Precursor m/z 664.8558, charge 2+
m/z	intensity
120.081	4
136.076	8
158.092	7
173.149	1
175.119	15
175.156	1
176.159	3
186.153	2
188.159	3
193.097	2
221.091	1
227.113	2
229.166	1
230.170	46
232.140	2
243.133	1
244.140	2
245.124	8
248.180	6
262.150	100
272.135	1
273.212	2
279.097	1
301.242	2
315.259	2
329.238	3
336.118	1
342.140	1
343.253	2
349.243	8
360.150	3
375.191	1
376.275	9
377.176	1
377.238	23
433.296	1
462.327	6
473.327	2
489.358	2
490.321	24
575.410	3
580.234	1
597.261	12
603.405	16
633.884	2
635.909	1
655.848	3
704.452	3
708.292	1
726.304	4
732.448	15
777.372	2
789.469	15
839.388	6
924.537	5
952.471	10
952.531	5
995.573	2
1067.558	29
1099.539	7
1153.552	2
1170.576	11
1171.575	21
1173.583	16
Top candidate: (tmt)-FLLEGYDSR
Match confidence: 99%
Elemental formula: C58[13C]4H94N13[15N]O18 | Theoretical neutral mass: 1327.6975 Da | Precursor mass error: -0.3 ppm | Explained intensity: 77% | Observed mass: 1327.697 Da | Order taken from the database: none
Matched peaks: y1 at 175.12, y2 at 262.15, y3 at 377.18, y5 at 597.26, y6 at 726.30, y7 at 839.39, y8 at 952.47, b1 at 377.24, b2 at 490.32, b3 at 603.41, b4 at 732.45, b5 at 789.47, b6 at 952.53, b7 at 1067.56, y1-NH3 at 158.09, y2-H2O at 244.14, y2-NH3 at 245.12, y3-NH3 at 360.15, y5-NH3 at 580.23, y6-H2O at 708.29, a1 at 349.24, a2 at 462.33, a3 at 575.41, a4 at 704.45, a6 at 924.54, precursor-H2O++ at 655.85, int. GY-CO at 193.10, int. GY at 221.09, int. LE at 243.13, int. YD at 279.10, int. GYD at 336.12, imm. F at 120.08, imm. Y at 136.08, whole tag at 230.17

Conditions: This one is from Drosophila melanogaster. Experimental condition: run type: fraction series; strain: w1118; material: thorax (skeletal muscle), male; mixed conditions: age 1 week and 8 weeks; fraction: 3. Peptides were produced with trypsin as the protease. MS instrument: Orbitrap Fusion | fragmentation: HCD.